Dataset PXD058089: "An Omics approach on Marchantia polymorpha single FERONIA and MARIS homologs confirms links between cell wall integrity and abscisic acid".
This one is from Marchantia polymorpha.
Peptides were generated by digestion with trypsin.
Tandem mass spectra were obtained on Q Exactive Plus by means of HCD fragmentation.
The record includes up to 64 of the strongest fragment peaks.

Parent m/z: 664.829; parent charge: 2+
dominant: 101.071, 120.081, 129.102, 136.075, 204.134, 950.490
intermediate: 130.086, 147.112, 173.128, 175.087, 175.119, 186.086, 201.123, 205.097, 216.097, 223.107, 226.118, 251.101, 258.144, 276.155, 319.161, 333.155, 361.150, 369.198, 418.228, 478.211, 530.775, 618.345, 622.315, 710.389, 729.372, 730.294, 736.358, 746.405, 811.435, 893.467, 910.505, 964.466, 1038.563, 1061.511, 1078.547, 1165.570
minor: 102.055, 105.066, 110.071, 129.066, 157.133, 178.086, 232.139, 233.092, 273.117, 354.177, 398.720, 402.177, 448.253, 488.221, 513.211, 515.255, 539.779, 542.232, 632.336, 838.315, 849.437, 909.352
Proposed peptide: YSQGFQSIVDGK
Confidence in the match: very strong
Alternative assignments: -
Mods: none
Chemical formula: C59H89N15O20
Calculated mass: 1327.6408 Da
Bond coverage: 10 of 11
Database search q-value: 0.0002
Residues the ladder does not order: S7-I8
Peak labels:
y1 147.112
y2 204.134
y3 319.161
y4 418.228
y6 618.345
y7 746.405
y8 893.467
y9 950.490
y10 1078.547
y10++ 539.779
y11 1165.570
b2 251.101
y1-H2O 129.102
y1-NH3 130.086
y7-NH3 729.372
y10-NH3 1061.511
y10-H2O++ 530.775
b2-H2O 233.092
b3-H2O 361.150
a2 223.107
int(SI-CO) 173.128
int(QG) 186.086
int(SI) 201.123
int(GF) 205.097
int(SQ) 216.097
int(SQG) 273.117
int(QGF) 333.155
Q immonium 101.071
F immonium 120.081
Y immonium 136.075
Another precursor seems to contribute: DDKQDQPQQVTDLLHGR, charge 3, m/z 665.00; its peaks: y1 175.119, y2 232.139, y3 369.198, y6 710.389, b6 730.294, y7 811.435, y8 910.505, y9 1038.563